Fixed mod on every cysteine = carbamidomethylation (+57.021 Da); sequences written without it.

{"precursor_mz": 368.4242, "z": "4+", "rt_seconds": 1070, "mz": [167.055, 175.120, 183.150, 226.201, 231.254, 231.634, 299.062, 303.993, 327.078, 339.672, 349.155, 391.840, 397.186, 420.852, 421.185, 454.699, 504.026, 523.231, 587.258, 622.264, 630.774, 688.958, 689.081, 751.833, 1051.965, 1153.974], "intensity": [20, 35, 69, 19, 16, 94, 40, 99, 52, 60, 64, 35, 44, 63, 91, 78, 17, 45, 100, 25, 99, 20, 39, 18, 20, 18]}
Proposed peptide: PLSGAHDDSEMRR 99%
Matched intensity: 71%
Bonds covered: 8 of 12
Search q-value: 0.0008
Observed mass: 1469.668 Da
Marked peaks:
175.120: y(1) +R
231.634: y(3)^2 +MR
339.672: y(5)^2 +SE
397.186: y(6)^2 +D
454.699: y(7)^2 +D
523.231: y(8)^2 +H
349.155: y(8)^3
587.258: y(10)^2 +GA
391.840: y(10)^3
630.774: y(11)^2 +S
420.852: y(11)^3
622.264: y(11)-NH3^2
183.150: a(2)
421.185: y(11)^3 isotope

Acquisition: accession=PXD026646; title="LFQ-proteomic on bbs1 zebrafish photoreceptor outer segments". This one is from Danio rerio. Recorded for this sample: material: photoreceptor outer segments (retina); genotype: bbs1 knockout; time: adult, 5 months; extract: sucrose gradient enriched outer segments. Enzyme: trypsin. Acquired on Q Exactive HF with HCD.